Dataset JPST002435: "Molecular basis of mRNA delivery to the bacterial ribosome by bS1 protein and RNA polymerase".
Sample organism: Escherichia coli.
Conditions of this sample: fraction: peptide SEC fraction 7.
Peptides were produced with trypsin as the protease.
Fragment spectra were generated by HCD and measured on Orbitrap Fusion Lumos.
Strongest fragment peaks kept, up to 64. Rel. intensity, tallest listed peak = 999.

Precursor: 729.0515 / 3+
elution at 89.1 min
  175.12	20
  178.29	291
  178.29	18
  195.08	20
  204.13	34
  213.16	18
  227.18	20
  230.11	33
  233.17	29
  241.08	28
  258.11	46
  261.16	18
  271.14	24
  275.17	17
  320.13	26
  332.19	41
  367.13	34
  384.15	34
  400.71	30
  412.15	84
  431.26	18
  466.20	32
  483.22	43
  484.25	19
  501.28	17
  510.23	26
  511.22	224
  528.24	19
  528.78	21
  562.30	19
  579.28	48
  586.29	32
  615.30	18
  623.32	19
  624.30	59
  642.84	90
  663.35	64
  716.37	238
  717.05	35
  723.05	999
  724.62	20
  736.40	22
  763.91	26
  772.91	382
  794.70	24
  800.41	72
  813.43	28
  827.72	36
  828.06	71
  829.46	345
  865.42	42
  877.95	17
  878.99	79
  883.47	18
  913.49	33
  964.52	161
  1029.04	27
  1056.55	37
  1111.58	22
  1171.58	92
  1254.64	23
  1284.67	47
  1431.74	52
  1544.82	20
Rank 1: QEGNVILFIDE(me)LHTMVGAGK (probable, 90%)
Mods: methylation on E11
Molecular formula: C97H157N25O30S
Calculated mass: 2184.1249 Da
Error: +3.6 ppm
Matched intensity: 81%
Protein match: Chaperone protein ClpB (clpB, P63285)
Position in protein: 269-288
Protein's organism: Escherichia coli
Ions assigned:
  175.12	20 (unknown)
  178.29	291 (unknown)
  178.29	18 (unknown)
  195.08	20 (unknown)
  204.13	34 (y2)
  213.16	18 (internal-VI)
  227.18	20 (internal-IL)
  230.11	33 (a2)
  233.17	29 (internal-LF-28)
  241.08	28 (b2-17)
  258.11	46 (b2)
  261.16	18 (internal-LF)
  271.14	24 (internal-GNV)
  275.17	17 (y3)
  320.13	26 (unknown)
  332.19	41 (y4)
  367.13	34 (unknown)
  384.15	34 (unknown)
  400.71	30 (y8^2)
  412.15	84 (b4-17)
  431.26	18 (y5)
  466.20	32 (unknown)
  483.22	43 (unknown)
  484.25	19 (unknown)
  501.28	17 (unknown)
  510.23	26 (b5-18)
  511.22	224 (b5-17)
  528.24	19 (b5)
  528.78	21 (y10^2)
  562.30	19 (y6)
  579.28	48 (unknown)
  586.29	32 (y11^2)
  615.30	18 (unknown)
  623.32	19 (b6-18)
  624.30	59 (b6-17)
  642.84	90 (y12^2)
  663.35	64 (y7)
  716.37	238 (y13^2)
  717.05	35 (unknown)
  723.05	999 (precursor-18^3)
  724.62	20 (unknown)
  736.40	22 (b7-18)
  763.91	26 (y14-18^2)
  772.91	382 (y14^2)
  794.70	24 (unknown)
  800.41	72 (y8)
  813.43	28 (unknown)
  827.72	36 (unknown)
  828.06	71 (unknown)
  829.46	345 (y15^2)
  865.42	42 (unknown)
  877.95	17 (b15^2)
  878.99	79 (y16^2)
  883.47	18 (b8-18)
  913.49	33 (y9)
  964.52	161 (y18^2)
  1029.04	27 (y19^2)
  1056.55	37 (y10)
  1111.58	22 (b10-18)
  1171.58	92 (y11)
  1254.64	23 (b11-18)
  1284.67	47 (y12)
  1431.74	52 (y13)
  1544.82	20 (y14)